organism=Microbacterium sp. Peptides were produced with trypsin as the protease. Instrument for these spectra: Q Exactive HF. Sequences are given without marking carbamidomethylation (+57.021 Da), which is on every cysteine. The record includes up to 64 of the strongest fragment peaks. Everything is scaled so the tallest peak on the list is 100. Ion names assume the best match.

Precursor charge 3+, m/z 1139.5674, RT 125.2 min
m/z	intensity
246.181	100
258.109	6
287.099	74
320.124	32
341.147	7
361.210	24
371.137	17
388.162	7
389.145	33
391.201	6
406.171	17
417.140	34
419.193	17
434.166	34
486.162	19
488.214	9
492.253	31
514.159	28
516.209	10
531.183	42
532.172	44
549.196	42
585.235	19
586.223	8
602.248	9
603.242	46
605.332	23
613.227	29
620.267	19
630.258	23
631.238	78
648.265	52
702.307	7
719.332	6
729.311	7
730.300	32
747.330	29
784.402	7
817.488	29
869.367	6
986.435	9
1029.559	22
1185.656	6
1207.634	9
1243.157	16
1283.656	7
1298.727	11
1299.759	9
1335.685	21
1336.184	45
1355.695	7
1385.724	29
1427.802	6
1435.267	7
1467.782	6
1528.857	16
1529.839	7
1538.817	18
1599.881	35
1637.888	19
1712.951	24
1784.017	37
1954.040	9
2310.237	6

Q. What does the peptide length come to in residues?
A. The peptide has 33 residues.

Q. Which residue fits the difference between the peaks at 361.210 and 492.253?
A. The gap amounts to 131.043; the matching residue is methionine (M) at residue mass 131.040.

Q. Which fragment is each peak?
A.
- y2+, 246.181
- internal GEA, 258.109
- b3+, 287.099
- internal GFD, 320.124
- y3+, 361.210
- a4+, 406.171
- b4-NH3+, 417.140
- internal GFDV, 419.193
- b4+, 434.166
- y4+, 492.253
- b5-H2O+, 531.183
- b5-NH3+, 532.172
- b5+, 549.196
- y5+, 605.332
- a6+, 620.267
- b6-H2O+, 630.258
- b6-NH3+, 631.238
- b6+, 648.265
- a7+, 719.332
- b7-H2O+, 729.311
- b7-NH3+, 730.300
- b7+, 747.330
- y7+, 817.488
- b10-H2O+, 986.435
- y9+, 1029.559
- y10+, 1185.656
- y11+, 1298.727
- y26++, 1335.685
- y26++ isotope, 1336.184
- y12+, 1427.802
- y13+, 1528.857
- y14+, 1599.881
- y15+, 1712.951
- y16+, 1784.017

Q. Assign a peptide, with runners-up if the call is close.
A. DNGFDVVGEAGDGETAVALATELRPDLVIMDVK
Match probability: 0.99
Close rivals: none

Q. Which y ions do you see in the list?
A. y2, y3, y4, y5, y7, y9, y10, y11, y12, y13, y14, y15, y16 and y26.

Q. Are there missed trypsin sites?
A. The peptide contains none.